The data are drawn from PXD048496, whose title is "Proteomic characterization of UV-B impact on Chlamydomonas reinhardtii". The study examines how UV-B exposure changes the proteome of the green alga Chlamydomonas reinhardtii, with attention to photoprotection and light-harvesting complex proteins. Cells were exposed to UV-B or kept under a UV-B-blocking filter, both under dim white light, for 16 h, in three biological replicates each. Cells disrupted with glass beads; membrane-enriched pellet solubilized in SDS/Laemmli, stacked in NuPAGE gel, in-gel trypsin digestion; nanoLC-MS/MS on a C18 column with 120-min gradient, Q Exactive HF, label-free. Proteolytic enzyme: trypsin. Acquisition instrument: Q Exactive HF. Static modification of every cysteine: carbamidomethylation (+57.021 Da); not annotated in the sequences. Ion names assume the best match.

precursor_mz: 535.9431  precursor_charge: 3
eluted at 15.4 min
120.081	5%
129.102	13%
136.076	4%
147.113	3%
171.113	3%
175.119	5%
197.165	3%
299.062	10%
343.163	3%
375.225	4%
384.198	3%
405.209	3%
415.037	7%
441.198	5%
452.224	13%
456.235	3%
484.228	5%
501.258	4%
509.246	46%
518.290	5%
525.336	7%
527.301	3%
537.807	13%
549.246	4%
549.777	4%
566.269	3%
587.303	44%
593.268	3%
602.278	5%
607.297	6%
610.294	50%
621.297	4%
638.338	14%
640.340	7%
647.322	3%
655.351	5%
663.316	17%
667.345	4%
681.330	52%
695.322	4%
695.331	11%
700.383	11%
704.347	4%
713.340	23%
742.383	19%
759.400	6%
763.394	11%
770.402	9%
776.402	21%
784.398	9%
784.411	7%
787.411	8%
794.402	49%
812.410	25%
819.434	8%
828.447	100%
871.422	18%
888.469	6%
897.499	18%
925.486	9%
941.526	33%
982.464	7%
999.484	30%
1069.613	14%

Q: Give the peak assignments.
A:
m/z 175.12: y1 +R
m/z 452.22: y4 +GYG
m/z 509.25: y5 +G
m/z 610.29: y6 +T
m/z 681.33: y7 +A
m/z 484.23: b4
m/z 713.34: b6 +QT
m/z 812.41: b7 +V
m/z 925.49: b8 +L
m/z 593.27: y6-NH3
m/z 663.32: y7-H2O
m/z 776.40: y8-H2O
m/z 695.32: b6-H2O
m/z 456.24: a4
m/z 784.41: a7
m/z 897.50: a8
m/z 120.08: F immonium
m/z 136.08: Y immonium

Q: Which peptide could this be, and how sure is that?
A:
* FQAHQTVLATGGYGR (confidence 0.99)
Further peaks fit a co-eluting peptide: KIGALPDVEK [z=2] - y1 147.11, y3 375.23, y5 587.30, y6 700.38, y8 828.45, y9 941.53